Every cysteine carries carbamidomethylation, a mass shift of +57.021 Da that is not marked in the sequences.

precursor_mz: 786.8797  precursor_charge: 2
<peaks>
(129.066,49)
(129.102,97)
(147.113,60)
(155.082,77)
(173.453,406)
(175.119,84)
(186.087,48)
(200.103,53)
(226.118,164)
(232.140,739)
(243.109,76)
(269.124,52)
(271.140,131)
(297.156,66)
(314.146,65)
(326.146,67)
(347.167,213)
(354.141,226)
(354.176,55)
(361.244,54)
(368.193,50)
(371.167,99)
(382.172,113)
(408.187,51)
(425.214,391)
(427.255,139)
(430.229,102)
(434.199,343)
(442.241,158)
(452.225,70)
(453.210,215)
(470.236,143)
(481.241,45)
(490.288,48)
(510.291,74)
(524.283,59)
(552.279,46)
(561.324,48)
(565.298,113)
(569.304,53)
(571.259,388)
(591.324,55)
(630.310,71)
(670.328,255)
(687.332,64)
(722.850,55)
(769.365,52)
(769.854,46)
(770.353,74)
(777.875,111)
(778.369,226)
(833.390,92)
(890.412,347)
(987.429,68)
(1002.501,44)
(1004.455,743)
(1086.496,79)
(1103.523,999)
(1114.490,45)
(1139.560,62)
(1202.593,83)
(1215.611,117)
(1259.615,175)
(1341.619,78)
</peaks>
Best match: AGANGVVNGYVHSN[Deamidated]GR
Estimated confidence: very strong
Could also be: none
Mods: deamidation on N14; Formula: C65H101N23O23; Calculated mass: 1571.7441 Da; Precursor mass error: +0.5 ppm; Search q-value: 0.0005; Order taken from the database: A1-G2
Marked peaks:
129.066: b(2)
175.119: y(1)
186.087: AN internal
200.103: b(3)
232.140: y(2)
243.109: GAN internal
271.140: NGV internal
314.146: b(4)
347.167: y(3)
354.141: b(5)-17
371.167: b(5)
434.199: y(4)
442.241: a(6)
452.225: b(6)-18
453.210: b(6)-17
470.236: b(6)
552.279: b(7)-17
569.304: b(7)
571.259: y(5)
630.310: y(12)^2
670.328: y(6)
687.332: y(13)^2
722.850: y(14)^2
777.875: parent-18^2
778.369: parent-17^2
833.390: y(7)
890.412: y(8)
987.429: y(9)-17
1002.501: b(11)
1004.455: y(9)
1086.496: y(10)-17
1103.523: y(10)
1139.560: b(12)
1202.593: y(11)
1259.615: y(12)
1341.619: b(14)

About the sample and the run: The study's record names Sulfurospirillum multivorans and Sulfurospirillum cavolei NBRC 109482. Proteomics of Sulfurospirillum multivorans and Sulfurospirillum cavolei to study fermentative hydrogen production. Cells were grown on pyruvate alone (fermentation) or pyruvate with fumarate as electron acceptor (respiration), and their proteomes were compared to identify the hydrogenase and enzymes involved in fermentation. Recorded for this sample: material: cells; extract: crude extract, short SDS gel cleanup. The protein sample was treated with trypsin for digestion. For these measurements the instrument was Orbitrap Fusion and fragmentation was done by HCD.